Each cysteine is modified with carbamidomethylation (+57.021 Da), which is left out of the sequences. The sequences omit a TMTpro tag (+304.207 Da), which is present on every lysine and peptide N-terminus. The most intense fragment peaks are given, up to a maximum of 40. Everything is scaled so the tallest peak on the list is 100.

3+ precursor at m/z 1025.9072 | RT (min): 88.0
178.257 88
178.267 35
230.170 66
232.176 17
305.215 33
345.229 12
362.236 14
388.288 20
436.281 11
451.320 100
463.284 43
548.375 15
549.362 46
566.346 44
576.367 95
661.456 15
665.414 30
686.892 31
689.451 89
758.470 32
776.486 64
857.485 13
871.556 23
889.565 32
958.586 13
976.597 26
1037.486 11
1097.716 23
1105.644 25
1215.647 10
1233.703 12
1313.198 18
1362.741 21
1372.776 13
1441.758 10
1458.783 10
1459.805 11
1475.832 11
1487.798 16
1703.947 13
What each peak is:
mz,ion
451.320,y1 +K
566.346,y2 +D
665.414,y3 +V
1097.716,y4 +K
549.362,y4 2+
1372.776,y6 +CD
686.892,y6 2+
1487.798,y7 +D
857.485,y9 2+ +LL
362.236,b1 +G
463.284,b2 +T
576.367,b3 +L
689.451,b4 +L
776.486,b5 +S
889.565,b6 +L
976.597,b7 +S
1105.644,b8 +E
1233.703,b9 +Q
1362.741,b10 +E
1475.832,b11 +L
1703.947,b13 +LD
1313.198,b18 2+
758.470,b5-H2O
871.556,b6-H2O
958.586,b7-H2O
548.375,a3
661.456,a4
305.215,intact tag
Top candidate: GTLLSLSEQELLDCDKVDK (0.99)
Precursor mass error: +0.2 ppm; Cleavages seen: 17 of 18; Source protein: Cathepsin F (Ctsf, Q9R013); Position in protein: 291-309; Observed mass: 3074.700 Da

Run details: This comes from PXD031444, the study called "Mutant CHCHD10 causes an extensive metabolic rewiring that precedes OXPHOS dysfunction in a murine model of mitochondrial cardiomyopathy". Sample source (organism): Mus musculus. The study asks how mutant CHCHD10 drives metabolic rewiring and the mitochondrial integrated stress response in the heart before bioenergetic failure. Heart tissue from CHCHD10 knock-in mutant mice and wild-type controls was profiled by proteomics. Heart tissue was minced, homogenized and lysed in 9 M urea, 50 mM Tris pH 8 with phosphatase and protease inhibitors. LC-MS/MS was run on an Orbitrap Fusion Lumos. Experimental condition: material: heart. Protease: trypsin. Acquired on Orbitrap Fusion Lumos with HCD.